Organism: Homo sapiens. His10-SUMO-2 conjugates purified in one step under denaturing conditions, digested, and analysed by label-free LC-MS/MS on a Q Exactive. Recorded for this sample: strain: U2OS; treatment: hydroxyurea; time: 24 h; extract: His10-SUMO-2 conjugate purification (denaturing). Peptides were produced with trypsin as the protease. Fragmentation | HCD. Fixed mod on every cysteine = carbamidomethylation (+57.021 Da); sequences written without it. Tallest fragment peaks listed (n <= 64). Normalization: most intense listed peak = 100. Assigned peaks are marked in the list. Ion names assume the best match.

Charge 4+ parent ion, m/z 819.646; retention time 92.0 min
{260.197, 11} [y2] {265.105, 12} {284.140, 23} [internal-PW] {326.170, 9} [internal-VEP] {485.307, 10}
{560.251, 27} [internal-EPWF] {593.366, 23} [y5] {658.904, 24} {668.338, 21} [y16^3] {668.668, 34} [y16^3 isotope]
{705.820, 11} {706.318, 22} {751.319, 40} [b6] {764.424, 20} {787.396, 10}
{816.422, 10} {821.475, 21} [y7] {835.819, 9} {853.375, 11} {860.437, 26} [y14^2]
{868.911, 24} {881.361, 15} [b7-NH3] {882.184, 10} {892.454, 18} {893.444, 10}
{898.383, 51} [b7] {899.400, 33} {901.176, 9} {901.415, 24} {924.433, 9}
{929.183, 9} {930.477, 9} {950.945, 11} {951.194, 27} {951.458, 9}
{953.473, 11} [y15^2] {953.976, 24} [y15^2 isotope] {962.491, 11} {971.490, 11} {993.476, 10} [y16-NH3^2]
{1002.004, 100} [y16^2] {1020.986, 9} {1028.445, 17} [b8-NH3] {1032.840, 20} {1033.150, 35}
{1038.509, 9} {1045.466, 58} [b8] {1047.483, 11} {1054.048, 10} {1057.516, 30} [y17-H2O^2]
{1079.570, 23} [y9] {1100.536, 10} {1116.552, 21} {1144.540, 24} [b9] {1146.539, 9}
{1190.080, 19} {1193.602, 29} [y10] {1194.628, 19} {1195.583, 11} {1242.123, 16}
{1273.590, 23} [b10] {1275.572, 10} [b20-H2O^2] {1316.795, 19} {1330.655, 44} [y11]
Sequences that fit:
- DKETNYFFVEPWFEIHNEELDYAVLK, secure, 99%
Intensity explained: 55%
Backbone bonds with an ion: 13 of 25
Source protein: Serine protease FAM111A (FAM111A, Q96PZ2)
Protein positions: 419-444
Taxon: Homo sapiens
Measured neutral mass: 3274.555 Da